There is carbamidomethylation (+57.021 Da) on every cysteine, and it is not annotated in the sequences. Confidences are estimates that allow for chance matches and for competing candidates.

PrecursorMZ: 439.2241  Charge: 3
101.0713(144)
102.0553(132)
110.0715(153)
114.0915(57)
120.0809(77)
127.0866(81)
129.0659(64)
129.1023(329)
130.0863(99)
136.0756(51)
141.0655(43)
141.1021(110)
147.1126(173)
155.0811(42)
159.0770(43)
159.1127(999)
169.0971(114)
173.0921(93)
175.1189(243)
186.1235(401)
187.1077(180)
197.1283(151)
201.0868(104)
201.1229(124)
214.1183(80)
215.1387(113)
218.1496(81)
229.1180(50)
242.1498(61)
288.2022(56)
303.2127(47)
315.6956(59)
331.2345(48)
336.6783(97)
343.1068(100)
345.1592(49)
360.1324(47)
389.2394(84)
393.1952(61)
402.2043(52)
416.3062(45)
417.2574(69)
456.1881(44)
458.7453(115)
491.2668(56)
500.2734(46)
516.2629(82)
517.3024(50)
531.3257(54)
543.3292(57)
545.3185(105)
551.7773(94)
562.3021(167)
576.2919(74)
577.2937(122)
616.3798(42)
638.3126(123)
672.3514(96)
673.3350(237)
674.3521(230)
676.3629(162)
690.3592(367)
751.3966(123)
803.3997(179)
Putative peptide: NVADLEEQNKR (very strong, 99%)
Modifications: none
Calculated mass: 1314.6528 Da
Backbone bonds with an ion: 9 of 10
Source protein: Microtubule cross-linking factor 3 (Mtcl3, Q6NZL0)
Protein positions: 660-670
Species: Mus musculus
Observed mass: 1314.650 Da
Peak identities: 101.0713 [immonium Q], 102.0553 [immonium E], 175.1189 [y1], 186.1235 [a2], 214.1183 [b2], 303.2127 [y2], 393.1952 [y6-H2O++], 402.2043 [y6++], 417.2574 [y3], 458.7453 [y7++], 516.2629 [y8++], 545.3185 [y4], 551.7773 [y9++], 674.3521 [y5], 803.3997 [y6]

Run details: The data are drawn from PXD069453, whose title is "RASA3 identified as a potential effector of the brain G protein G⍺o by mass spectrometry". The sample material stems from Mus musculus. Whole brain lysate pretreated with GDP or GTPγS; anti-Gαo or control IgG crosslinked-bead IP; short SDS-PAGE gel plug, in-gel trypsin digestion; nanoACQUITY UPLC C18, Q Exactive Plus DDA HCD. Recorded for this sample: material: whole brain lysate immunoprecipitate; treatment: control IgG IP; extract: gel plug in-gel tryptic digest. The digest was prepared with trypsin. Spectra were acquired on Q Exactive Plus.